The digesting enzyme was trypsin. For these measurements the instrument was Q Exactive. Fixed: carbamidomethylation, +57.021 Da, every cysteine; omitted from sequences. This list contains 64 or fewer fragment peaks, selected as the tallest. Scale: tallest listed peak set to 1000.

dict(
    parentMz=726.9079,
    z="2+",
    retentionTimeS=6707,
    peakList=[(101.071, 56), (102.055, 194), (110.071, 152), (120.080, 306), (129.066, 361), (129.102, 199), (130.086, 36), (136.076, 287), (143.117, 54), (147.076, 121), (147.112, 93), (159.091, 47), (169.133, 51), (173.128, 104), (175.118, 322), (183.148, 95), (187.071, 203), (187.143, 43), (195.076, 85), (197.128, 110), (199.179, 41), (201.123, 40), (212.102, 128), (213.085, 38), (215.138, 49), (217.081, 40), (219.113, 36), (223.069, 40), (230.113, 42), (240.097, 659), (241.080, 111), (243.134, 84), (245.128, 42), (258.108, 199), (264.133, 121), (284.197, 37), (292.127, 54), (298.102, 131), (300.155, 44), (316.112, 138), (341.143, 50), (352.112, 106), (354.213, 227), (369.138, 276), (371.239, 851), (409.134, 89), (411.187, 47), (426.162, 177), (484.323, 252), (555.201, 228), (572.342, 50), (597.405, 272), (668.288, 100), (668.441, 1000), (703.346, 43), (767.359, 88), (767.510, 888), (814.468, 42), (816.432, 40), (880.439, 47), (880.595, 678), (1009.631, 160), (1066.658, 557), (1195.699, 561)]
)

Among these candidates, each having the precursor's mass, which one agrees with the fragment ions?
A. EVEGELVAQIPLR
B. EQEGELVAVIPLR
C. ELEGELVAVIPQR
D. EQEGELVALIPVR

Answer D: EQEGELVALIPVR. Matches (b and y ions) = 1 for A, 9 for B, 2 for C and 11 for D.

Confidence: 99%
Fragment ions:
668.441  y6
767.510  y7
371.239  y3
880.595  y8
240.097  b2-H2O
1195.699  y11
1066.658  y10
175.118  y1
369.138  b3-H2O
597.405  y5
484.323  y4
555.201  b5-H2O
354.213  y3-NH3
187.071  internal EG
258.108  b2
102.055  a1
426.162  b4-H2O
1009.631  y9
316.112  internal EGE
298.102  internal EGE-H2O
241.080  b2-NH3
197.128  internal PV
668.288  b6-H2O
767.359  b7-H2O
243.134  internal EL
101.071  Imm-Q
169.133  internal PV-CO
215.138  internal EL-CO
300.155  internal GEL
230.113  a2
284.197  internal LVA